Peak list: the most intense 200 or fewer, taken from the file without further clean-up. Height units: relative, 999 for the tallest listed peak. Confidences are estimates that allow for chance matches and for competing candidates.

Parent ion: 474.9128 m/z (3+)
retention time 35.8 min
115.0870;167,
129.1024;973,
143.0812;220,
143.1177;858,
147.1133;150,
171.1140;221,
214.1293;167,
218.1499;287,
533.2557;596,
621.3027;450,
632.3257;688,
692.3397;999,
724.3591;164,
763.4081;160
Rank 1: ARYTEAVVDAEAK
Est. probability: 0.99
Modified residues: none
Mass error: +1.1 ppm
Bonds covered: 6 of 12
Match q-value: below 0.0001
Observed mass: 1421.717 Da
Fragment annotation: y1 147.1133, y2 218.1499, y5 533.2557, y6 632.3257, b5 621.3027, b6 692.3397, y1-H2O 129.1024, internal AV-CO 143.1177, internal AV 171.1140

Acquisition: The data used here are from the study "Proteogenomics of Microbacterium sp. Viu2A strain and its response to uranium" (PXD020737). Species sampled: Microbacterium sp. Sample conditions: strain: Viu2A. Digestion of the proteins employed trypsin. Instrument | Q Exactive HF.